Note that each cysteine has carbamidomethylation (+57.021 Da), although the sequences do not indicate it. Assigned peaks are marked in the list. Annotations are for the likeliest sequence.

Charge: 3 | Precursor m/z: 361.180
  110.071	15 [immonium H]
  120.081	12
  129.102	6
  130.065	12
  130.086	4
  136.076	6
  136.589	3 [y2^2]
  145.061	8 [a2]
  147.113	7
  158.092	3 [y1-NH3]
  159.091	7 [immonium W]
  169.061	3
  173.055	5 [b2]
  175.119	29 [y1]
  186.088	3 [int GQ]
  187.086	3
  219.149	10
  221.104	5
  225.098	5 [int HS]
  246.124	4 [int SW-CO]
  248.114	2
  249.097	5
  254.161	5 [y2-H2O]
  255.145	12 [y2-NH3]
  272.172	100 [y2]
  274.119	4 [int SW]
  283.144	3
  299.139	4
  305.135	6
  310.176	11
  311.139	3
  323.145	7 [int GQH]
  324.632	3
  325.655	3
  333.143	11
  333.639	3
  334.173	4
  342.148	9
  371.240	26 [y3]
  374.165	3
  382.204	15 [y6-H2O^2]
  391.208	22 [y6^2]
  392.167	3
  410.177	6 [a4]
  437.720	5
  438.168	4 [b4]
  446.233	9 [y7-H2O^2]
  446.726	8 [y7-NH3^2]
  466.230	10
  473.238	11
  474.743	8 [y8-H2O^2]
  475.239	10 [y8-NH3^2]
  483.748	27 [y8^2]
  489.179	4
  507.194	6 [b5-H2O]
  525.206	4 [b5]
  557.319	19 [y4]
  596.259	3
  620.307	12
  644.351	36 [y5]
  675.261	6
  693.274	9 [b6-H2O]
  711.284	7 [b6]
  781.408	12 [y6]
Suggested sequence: DGQHSWVPR
Match confidence: probable, 90%
Next best: none close
Chemical formula: C47H68N16O14
Calculated monoisotopic mass: 1080.5101 Da
Bonds covered: 8 of 8
Precursor neutral mass: 1080.518 Da

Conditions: The sample originates from Homo sapiens. enzyme=trypsin. Fragmentation mode: HCD.